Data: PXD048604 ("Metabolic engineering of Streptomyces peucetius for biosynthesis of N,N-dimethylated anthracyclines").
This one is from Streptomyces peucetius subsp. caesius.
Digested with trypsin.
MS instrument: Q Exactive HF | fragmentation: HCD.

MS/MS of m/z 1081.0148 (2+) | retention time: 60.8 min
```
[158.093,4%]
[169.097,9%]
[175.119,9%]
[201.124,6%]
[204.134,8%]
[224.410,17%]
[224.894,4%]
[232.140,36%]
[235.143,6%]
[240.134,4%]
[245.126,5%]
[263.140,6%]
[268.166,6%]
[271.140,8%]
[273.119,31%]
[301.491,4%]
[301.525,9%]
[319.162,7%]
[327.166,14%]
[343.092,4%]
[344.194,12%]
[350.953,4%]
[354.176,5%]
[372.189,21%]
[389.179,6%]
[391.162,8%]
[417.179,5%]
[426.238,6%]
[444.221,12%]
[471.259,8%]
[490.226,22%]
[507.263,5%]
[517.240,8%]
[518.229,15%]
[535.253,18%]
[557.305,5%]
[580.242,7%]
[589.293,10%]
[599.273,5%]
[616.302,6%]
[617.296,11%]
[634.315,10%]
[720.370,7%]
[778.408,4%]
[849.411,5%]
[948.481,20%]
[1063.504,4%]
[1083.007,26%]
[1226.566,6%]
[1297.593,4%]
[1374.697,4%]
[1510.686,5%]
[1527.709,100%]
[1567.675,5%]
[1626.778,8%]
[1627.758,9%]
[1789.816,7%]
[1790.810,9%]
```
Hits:
#1 TGNVYVPGFYDVEYLPDGR (confidence 99%)
Mods: none
Formula: C100H141N23O31
Intensity explained: 62%
Bond coverage: 13 of 18
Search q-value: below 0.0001
Residues whose order the peaks leave open: T1-N3, P7-F9, P16-D17
Fragment assignments:
```
[158.093,4%] y1-NH3
[169.097,9%] n/a
[175.119,9%] y1
[201.124,6%] n/a
[204.134,8%] n/a
[224.410,17%] n/a
[224.894,4%] n/a
[232.140,36%] y2
[235.143,6%] internal VY-CO
[240.134,4%] n/a
[245.126,5%] a3
[263.140,6%] internal VY
[268.166,6%] n/a
[271.140,8%] internal GNV
[273.119,31%] b3
[301.491,4%] n/a
[301.525,9%] n/a
[319.162,7%] n/a
[327.166,14%] n/a
[343.092,4%] n/a
[344.194,12%] a4
[350.953,4%] n/a
[354.176,5%] b4-H2O
[372.189,21%] b4
[389.179,6%] n/a
[391.162,8%] n/a
[417.179,5%] n/a
[426.238,6%] n/a
[444.221,12%] y4
[471.259,8%] n/a
[490.226,22%] n/a
[507.263,5%] n/a
[517.240,8%] b5-H2O
[518.229,15%] b5-NH3
[535.253,18%] b5
[557.305,5%] y5
[580.242,7%] internal PGFYD
[589.293,10%] n/a
[599.273,5%] n/a
[616.302,6%] b6-H2O
[617.296,11%] b6-NH3
[634.315,10%] b6
[720.370,7%] y6
[778.408,4%] n/a
[849.411,5%] y7
[948.481,20%] y8
[1063.504,4%] y9
[1083.007,26%] n/a
[1226.566,6%] y10
[1297.593,4%] n/a
[1374.697,4%] n/a
[1510.686,5%] y13-NH3
[1527.709,100%] y13
[1567.675,5%] n/a
[1626.778,8%] y14
[1627.758,9%] n/a
[1789.816,7%] n/a
[1790.810,9%] n/a
```